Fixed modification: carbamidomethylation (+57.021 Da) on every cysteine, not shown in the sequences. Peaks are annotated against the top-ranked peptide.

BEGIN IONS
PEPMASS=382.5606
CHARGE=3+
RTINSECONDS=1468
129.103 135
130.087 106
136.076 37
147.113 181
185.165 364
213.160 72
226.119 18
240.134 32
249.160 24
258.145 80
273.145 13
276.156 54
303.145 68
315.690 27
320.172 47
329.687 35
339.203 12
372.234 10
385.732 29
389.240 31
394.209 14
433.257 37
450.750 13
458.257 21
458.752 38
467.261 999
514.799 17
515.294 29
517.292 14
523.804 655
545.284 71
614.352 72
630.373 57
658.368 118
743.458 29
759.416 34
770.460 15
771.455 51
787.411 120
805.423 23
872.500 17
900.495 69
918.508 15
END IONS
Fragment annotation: y1 147.11 | y2 276.16 | y3 389.24 | y5 614.35 | y6 770.46 | y6(2+) 385.73 | y7(2+) 467.26 | y8(2+) 523.80 | b2 213.16 | y1-H2O 129.10 | y1-NH3 130.09 | y2-H2O 258.15 | y7-H2O(2+) 458.26 | y7-NH3(2+) 458.75 | y8-H2O(2+) 514.80 | b4-NH3 515.29 | a2 185.17 | internal PQ 226.12 | internal YR 320.17 | internal PQL 339.20 | internal LYR 433.26 | internal YRPQ 545.28 | imm Y 136.08
Peptide call: VLYRPQLEK 99%
Monoisotopic mass: 1144.6604 Da; Intensity explained: 80%; Residues whose order the peaks leave open: P5-Q6

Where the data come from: Sample details: run type: standard. Tandem mass spectra were obtained by HCD. Sample: chemically synthesised peptides.